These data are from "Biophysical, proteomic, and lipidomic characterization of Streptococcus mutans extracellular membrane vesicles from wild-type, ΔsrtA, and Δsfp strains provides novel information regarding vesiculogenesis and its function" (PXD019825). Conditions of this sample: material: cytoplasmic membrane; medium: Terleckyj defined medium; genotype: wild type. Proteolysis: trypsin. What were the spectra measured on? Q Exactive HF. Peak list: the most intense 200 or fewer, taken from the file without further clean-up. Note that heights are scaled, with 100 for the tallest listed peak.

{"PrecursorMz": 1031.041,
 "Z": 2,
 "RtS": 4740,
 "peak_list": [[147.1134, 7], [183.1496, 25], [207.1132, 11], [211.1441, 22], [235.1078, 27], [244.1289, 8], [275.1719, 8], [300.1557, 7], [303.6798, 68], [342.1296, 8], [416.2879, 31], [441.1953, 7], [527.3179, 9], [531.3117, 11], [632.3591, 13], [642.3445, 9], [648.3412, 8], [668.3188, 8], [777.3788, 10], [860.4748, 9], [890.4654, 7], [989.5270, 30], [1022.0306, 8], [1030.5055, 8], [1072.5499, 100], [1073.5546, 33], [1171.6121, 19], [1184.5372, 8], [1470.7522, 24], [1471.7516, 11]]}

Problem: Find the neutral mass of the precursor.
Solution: The m/z less the proton mass (1.00728), all multiplied by 2, is 2060.067 Da.

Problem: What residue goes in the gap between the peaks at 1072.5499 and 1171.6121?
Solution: Between the peaks lies a gap of 99.0622, matching valine (V), for which the residue mass is 99.0684.

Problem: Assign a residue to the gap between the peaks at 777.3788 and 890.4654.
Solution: Observed 113.0866, residue mass 113.0841, matched to leucine or isoleucine (L/I).

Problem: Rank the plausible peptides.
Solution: SFIDKGELVPDEVTN[Deamidated]GIVK
ID confidence: 99%
Not ruled out: n/a

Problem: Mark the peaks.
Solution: y_10 1072.5499, y_10 isotope 1073.5546, y_4 416.2879, b_9 989.5270, b_2 235.1078, y_14 1470.7522, y_11 1171.6121, y_6 632.3591, y_5 531.3117, a_2 207.1132, y_14 isotope 1471.7516, b_7 777.3788, y_8 860.4748, b_6 648.3412, internal PDE 342.1296, prec-H2O^2 1022.0306, internal DK 244.1289, internal VPDE 441.1953, internal GEL 300.1557, b_8 890.4654, y_1 147.1134

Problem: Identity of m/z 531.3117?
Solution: The peak at m/z 531.3117 is the ion y_5, which here means the last 5 residues (NGIVK), charge 1+.

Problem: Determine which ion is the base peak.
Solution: m/z 1072.5499 is identified as y_10, representing the last 10 residues (PDEVTNGIVK), charge 1+.

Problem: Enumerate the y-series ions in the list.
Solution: y1, y4, y5, y6, y8, y10, y11 and y14.